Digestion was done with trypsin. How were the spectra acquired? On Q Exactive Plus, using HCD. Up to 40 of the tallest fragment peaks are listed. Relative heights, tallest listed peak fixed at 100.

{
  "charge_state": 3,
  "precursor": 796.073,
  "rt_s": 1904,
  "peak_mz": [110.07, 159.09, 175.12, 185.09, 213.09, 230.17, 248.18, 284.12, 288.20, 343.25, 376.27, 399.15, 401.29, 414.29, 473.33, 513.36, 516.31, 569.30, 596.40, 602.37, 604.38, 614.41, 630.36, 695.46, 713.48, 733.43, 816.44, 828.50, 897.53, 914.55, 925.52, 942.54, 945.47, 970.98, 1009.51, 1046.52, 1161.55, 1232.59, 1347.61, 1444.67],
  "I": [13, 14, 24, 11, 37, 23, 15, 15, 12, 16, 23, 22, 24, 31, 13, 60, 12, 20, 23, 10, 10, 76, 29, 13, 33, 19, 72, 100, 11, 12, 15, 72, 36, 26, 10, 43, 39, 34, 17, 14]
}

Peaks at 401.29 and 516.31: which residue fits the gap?
A gap of 115.02 fits aspartate (D), residue mass 115.03.

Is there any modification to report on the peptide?
Yes, it carries a TMT 6/10/11-plex tag on the N-terminus.

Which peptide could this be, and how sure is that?
[+229.1629]-IAVTVDNPDADTEWNDILR
Confidence in the match: 99%

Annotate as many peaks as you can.
175.12 -> y1, 288.20 -> y2, 401.29 -> y3, 516.31 -> y4, 630.36 -> y5, 816.44 -> y6, 945.47 -> y7, 1046.52 -> y8, 1161.55 -> y9, 1232.59 -> y10, 1347.61 -> y11, 1444.67 -> y12, 343.25 -> b1, 414.29 -> b2, 513.36 -> b3, 614.41 -> b4, 713.48 -> b5, 828.50 -> b6, 942.54 -> b7, 596.40 -> b4-H2O, 695.46 -> b5-H2O, 925.52 -> b7-NH3, 914.55 -> a7, 185.09 -> int. PD-CO, 213.09 -> int. PD, 284.12 -> int. PDA, 399.15 -> int. PDAD, 159.09 -> imm(W), 230.17 -> intact tag

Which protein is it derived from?
Phosducin-like protein (CTHT_0014620, G0S1S3, Chaetomium thermophilum), residues 9 to 27.

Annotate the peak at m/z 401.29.
Ion: y3. m/z: 401.29. Corresponds to the last 3 residues (ILR), charge 1+.

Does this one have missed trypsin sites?
Count: 0.

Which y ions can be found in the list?
y1, y2, y3, y4, y5, y6, y7, y8, y9, y10, y11 and y12.